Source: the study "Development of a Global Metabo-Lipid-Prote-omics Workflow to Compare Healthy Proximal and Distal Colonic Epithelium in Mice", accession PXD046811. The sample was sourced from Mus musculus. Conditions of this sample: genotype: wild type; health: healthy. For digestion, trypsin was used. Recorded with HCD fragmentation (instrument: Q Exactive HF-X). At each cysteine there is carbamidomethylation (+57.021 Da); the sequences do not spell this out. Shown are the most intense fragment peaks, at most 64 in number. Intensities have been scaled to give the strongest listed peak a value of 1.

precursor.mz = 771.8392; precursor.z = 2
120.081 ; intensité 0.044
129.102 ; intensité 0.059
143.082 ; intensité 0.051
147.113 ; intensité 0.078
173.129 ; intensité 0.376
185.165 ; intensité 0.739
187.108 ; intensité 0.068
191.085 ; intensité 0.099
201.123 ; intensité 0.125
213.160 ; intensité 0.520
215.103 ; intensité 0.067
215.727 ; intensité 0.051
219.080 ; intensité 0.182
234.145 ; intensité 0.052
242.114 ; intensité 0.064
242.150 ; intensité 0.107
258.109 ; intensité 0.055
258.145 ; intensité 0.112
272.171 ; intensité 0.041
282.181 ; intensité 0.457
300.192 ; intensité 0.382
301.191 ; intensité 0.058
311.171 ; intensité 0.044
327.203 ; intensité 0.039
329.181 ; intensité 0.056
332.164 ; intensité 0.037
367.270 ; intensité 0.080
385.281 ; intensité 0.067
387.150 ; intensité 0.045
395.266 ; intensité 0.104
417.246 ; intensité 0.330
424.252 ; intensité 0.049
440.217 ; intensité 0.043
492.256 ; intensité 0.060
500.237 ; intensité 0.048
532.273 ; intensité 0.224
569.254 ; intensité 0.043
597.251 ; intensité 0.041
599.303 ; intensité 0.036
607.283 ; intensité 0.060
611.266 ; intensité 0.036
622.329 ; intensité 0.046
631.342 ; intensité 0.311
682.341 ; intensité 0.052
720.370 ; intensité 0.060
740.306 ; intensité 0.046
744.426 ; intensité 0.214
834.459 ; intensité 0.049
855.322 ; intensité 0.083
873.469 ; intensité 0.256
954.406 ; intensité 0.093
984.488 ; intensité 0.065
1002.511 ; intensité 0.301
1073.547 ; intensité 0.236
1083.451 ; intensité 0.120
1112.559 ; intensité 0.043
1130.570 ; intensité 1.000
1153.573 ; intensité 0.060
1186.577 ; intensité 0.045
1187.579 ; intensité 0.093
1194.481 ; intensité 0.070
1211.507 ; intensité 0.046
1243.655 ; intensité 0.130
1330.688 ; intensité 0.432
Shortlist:
1) SMIQEVDEDFDSK: very likely, 90%
Modifications: none; Calculated mass: 1541.6556 Da; Error: +5.4 ppm; Protein: EF-hand domain-containing protein D2 (Efhd2, Q9D8Y0)
Peak annotations:
ion	m/z
y1	147.113
y2	234.145
y5	611.266
y6	740.306
y8	954.406
y9	1083.451
y10	1211.507
b2	219.080
b3	332.164
y1-H2O	129.102
y10-H2O(2+)	597.251
a2	191.085
imm(F)	120.081